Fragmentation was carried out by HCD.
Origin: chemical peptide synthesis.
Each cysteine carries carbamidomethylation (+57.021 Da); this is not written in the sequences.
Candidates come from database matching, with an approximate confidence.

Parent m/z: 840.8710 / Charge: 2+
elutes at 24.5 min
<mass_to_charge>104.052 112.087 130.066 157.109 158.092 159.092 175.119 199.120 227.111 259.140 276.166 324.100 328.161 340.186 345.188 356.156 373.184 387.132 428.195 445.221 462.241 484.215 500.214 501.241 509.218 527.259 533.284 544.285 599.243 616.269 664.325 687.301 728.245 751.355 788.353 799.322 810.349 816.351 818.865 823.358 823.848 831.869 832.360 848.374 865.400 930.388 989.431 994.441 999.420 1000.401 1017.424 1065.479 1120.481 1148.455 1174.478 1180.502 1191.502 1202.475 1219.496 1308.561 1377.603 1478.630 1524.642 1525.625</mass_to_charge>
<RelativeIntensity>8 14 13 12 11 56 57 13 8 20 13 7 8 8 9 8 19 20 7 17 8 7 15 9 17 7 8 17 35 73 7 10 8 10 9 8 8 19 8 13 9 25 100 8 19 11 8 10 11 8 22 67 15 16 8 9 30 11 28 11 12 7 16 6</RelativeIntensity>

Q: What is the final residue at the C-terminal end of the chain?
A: Arginine, written R.

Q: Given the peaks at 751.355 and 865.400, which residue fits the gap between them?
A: Observed difference: 114.045. Matching residue: asparagine (N). Residue mass: 114.043.

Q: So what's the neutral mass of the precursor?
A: Evaluating 2 × (m/z − 1.00728) gives 1679.727 Da.

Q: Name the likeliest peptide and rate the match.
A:
1) RSEQDAENSMAWTR [99%]

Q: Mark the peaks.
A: 832.360 is precursor-17(2+) | 616.269 is b(5) | 1065.479 is y(9) | 175.119 is y(1) | 159.092 is immonium W | 599.243 is b(5)-17 | 1191.502 is a(11) | 1219.496 is b(11) | 831.869 is precursor-18(2+) | 1017.424 is b(9) | 259.140 is y(2)-17 | 865.400 is y(7) | 373.184 is b(3) | 816.351 is b(7) | 445.221 is y(3)-17 | 509.218 is b(9)(2+) | 1148.455 is b(10) | 1524.642 is y(13) | 500.214 is b(9)-18(2+) | 112.087 is immonium R-17 | 276.166 is y(2) | 157.109 is y(1)-18 | 930.388 is b(8) | 999.420 is b(9)-18 | 158.092 is y(1)-17 | 1202.475 is b(11)-17 | 1308.561 is y(11) | 994.441 is y(8) | 687.301 is b(6) | 751.355 is y(6) | 501.241 is b(4) | 788.353 is a(7) | 1180.502 is y(10) | 345.188 is a(3) | 533.284 is y(4) | 1000.401 is b(9)-17 | 227.111 is b(2)-17 | 104.052 is immonium M | 356.156 is b(3)-17 | 848.374 is y(7)-17 | 462.241 is y(3) | 799.322 is b(7)-17 | 989.431 is a(9) | 484.215 is b(4)-17 | 664.325 is y(5)